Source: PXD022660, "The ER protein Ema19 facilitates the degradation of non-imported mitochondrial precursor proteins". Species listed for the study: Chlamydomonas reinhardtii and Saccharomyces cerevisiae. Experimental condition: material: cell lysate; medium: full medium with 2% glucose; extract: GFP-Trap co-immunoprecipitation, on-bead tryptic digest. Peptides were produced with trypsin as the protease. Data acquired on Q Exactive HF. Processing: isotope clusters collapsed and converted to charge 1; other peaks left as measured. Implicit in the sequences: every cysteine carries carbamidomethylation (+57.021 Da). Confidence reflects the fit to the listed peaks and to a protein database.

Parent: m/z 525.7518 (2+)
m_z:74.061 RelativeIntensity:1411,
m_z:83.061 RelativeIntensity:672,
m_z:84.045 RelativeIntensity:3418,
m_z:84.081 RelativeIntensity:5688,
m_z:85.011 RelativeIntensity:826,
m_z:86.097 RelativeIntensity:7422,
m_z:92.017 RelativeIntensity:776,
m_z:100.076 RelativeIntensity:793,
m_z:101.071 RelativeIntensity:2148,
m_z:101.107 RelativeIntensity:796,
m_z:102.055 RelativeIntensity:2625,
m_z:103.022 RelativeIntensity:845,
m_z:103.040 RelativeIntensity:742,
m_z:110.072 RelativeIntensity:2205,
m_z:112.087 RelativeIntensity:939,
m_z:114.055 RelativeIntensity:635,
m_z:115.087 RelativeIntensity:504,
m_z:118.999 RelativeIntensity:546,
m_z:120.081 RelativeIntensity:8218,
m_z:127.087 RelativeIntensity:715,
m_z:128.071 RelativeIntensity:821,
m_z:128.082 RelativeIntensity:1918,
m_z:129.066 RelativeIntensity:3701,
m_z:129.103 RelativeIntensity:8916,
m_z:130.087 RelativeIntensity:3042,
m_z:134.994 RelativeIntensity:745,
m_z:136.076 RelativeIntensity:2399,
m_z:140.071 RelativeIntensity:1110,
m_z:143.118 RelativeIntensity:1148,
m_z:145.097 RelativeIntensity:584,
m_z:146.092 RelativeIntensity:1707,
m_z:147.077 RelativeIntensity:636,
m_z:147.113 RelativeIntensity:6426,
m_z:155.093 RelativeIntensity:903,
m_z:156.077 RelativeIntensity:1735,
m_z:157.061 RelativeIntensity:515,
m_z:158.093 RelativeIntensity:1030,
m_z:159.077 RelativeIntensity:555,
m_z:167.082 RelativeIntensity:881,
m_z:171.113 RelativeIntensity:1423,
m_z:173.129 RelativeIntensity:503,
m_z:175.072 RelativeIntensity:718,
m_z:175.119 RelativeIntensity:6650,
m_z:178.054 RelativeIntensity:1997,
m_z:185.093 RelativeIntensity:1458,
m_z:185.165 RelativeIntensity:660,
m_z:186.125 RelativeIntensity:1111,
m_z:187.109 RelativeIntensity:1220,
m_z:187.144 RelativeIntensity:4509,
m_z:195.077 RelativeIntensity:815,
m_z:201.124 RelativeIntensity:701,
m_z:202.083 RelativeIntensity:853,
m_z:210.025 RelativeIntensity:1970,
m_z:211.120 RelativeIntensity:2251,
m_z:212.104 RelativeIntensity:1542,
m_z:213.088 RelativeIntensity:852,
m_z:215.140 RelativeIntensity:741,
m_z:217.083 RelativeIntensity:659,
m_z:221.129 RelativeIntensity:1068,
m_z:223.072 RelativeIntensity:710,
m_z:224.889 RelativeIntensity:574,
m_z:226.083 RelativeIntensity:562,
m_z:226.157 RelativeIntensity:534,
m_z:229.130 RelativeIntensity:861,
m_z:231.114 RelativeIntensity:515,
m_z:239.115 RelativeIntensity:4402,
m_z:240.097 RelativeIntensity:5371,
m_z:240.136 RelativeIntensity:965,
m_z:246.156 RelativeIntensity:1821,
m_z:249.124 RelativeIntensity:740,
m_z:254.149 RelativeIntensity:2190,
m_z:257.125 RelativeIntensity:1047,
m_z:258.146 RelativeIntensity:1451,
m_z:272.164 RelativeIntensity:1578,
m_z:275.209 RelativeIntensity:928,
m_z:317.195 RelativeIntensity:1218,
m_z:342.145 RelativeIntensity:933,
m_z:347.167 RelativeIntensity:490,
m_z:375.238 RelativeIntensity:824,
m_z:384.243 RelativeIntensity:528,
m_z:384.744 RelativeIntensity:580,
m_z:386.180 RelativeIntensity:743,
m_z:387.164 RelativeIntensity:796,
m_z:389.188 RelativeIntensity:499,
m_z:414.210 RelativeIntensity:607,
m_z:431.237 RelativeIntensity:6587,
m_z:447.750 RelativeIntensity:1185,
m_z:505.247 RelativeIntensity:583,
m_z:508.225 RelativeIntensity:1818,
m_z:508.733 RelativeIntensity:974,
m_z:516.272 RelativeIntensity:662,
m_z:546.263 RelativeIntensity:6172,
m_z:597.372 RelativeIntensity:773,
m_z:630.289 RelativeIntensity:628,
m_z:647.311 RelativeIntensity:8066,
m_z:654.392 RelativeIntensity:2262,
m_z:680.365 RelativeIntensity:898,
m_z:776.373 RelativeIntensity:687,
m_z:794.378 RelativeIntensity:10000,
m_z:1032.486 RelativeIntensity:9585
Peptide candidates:
  QQFTDNAAR	confident
PTMs: none
Formula: C43H67N15O16
Monoisotopic mass: 1049.4890 Da
Source protein: BEM1-interacting protein 2 (BOI2, P39969)
Protein positions: 656-664
Observed mass: 1049.489 Da
Ion assignments:
mz,ion
175.119,y(1)
246.156,y(2)
317.195,y(3)
431.237,y(4)
546.263,y(5)
647.311,y(6)
794.378,y(7)
257.125,b(2)
505.247,b(4)
158.093,y(1)-NH3
414.210,y(4)-NH3
630.289,y(6)-NH3
776.373,y(7)-H2O
239.115,b(2)-H2O
240.097,b(2)-NH3
386.180,b(3)-H2O
387.164,b(3)-NH3
101.071,a(1)
229.130,a(2)
74.061,T immonium
84.045,Q-NH3 immonium
112.087,R-NH3 immonium
120.081,F immonium